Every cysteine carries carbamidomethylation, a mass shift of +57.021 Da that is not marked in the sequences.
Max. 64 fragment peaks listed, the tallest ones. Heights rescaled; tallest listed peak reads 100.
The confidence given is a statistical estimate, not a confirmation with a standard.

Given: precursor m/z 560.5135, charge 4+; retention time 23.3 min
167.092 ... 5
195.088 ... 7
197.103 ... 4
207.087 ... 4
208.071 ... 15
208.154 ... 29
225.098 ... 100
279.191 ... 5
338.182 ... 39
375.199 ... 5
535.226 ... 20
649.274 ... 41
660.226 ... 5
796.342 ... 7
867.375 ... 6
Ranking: {"SHIVEGKGHTYYAFNCRAE": "90%"}
Modifications: only the fixed ones | Chemical formula: C98H143N29O30S | Precursor error: -1.2 ppm | Explained intensity: 82% | Backbone bonds with an ion: 7 of 18 | Source protein: SLPTX11 (A0A646QCQ6) | Residues: 217-235 | Observed mass: 2238.025 Da | Residues the ladder does not order: S1-H2, V4-Y12, R17-E19
Annotation:
167.092 ... 5 = internal-GH-CO
195.088 ... 7 = internal-GH
197.103 ... 4 = a2
207.087 ... 4 = b2-H2O
208.071 ... 15 = unknown
208.154 ... 29 = unknown
225.098 ... 100 = b2
279.191 ... 5 = unknown
338.182 ... 39 = b3
375.199 ... 5 = y3
535.226 ... 20 = y4
649.274 ... 41 = y5
660.226 ... 5 = unknown
796.342 ... 7 = y6
867.375 ... 6 = y7

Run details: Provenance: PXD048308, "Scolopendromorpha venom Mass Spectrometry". Sample conditions: organism: Hemiscolopendra marginata; material: whole venom; extract: tryptic digest with spiked E. coli protein standards. The digest was prepared with trypsin. Measurements were performed with Q Exactive HF as the instrument.